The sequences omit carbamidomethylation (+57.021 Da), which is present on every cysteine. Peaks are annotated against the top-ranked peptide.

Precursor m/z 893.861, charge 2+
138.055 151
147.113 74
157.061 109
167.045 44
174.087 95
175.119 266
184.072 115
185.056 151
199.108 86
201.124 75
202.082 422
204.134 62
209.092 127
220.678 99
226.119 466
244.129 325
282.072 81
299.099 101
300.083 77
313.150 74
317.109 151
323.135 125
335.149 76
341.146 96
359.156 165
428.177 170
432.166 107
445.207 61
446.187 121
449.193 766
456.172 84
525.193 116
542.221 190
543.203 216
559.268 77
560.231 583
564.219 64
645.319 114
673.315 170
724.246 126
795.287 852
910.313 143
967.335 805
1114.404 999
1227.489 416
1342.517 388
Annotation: 175.119 is y1 +R | 335.149 is y2 +C | 449.193 is y3 +N | 564.219 is y4 +D | 724.246 is y5 +C | 795.287 is y6 +A | 910.313 is y7 +D | 967.335 is y8 +G | 1114.404 is y9 +F | 1227.489 is y10 +I | 1342.517 is y11 +D | 202.082 is b2 +NS | 317.109 is b3 +D | 445.207 is b4 +K | 560.231 is b5 +D | 673.315 is b6 +I | 432.166 is y3-NH3 | 184.072 is b2-H2O | 185.056 is b2-NH3 | 299.099 is b3-H2O | 300.083 is b3-NH3 | 428.177 is b4-NH3 | 542.221 is b5-H2O | 543.203 is b5-NH3 | 174.087 is a2 | 645.319 is a6 | 244.129 is internal DK | 359.156 is internal DKD | 446.187 is internal SDKD
What it could be:
- NSDKDIFGDACDNCR (confidence 99%)
Chemical formula: C69H107N23O29S2 | Calculated monoisotopic mass: 1785.7046 Da | Cleavages seen: 13 of 14 | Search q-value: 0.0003 | Protein match: Thrombospondin-4 (THBS4, F7E0P3) | Observed mass: 1785.707 Da | Order not shown by the fragments: N1-S2

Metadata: Biological source: Equus caballus. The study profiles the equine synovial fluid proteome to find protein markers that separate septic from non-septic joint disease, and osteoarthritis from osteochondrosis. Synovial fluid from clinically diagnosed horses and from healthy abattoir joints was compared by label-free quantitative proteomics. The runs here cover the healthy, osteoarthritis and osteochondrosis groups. Conditions of this sample: material: synovial fluid; health: osteochondrosis; extract: ProteoMiner low-abundance protein enrichment, on-bead tryptic digest. Digestion of the proteins employed trypsin. Spectra from Q Exactive.